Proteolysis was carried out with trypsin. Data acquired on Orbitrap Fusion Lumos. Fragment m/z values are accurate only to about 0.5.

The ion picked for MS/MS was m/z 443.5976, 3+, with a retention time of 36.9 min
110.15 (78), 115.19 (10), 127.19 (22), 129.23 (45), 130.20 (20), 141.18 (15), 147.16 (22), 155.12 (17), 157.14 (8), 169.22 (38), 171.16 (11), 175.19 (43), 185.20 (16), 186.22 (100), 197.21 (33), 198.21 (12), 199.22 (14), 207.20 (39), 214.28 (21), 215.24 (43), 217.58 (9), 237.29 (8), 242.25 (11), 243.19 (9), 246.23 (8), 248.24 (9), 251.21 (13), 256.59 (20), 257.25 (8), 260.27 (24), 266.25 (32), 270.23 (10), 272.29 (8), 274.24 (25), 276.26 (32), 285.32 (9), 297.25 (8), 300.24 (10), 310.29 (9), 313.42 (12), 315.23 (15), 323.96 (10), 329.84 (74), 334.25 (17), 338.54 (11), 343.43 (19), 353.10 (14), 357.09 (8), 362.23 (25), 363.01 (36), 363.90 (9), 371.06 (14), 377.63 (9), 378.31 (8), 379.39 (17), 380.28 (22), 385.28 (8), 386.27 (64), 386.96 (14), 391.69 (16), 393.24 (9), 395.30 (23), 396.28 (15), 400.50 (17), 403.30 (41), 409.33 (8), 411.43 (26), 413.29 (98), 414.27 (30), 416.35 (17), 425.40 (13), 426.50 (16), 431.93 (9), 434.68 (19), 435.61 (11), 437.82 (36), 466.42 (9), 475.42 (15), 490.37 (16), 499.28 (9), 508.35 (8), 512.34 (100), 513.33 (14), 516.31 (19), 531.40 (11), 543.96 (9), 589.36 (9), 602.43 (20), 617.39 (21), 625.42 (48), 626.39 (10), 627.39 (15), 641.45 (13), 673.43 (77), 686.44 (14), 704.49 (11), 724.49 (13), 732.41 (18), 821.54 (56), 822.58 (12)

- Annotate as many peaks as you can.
  y1	175.19
y2	276.26
y3	413.29
y3²⁺	207.20
y4	512.34
y5	625.42
y5²⁺	313.42
y6	724.49
y6²⁺	363.01
y7	821.54
y7²⁺	411.43
y8²⁺	475.42
y9²⁺	543.96
b3	380.28
b4	508.35
b6	704.49
b7²⁺	409.33
y1-H2O	157.14
y9-H2O³⁺	357.09
b3-H2O	362.23
b4-H2O	490.37
a2	215.24
precursor-H2O³⁺	437.82
imm. H	110.15
y3 isotope	414.27
y4 isotope	513.33
y5 isotope	626.39
y7 isotope	822.58

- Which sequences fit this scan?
  ELHKPVIVHTR
Conf.: secure, 99%
Could also be: none in contention

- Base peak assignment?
  m/z 512.34, ion y4, the last 4 residues (VHTR), charge 1+.

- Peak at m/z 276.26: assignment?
  That peak, m/z 276.26, is y2: the last 2 residues (TR), charge 1+.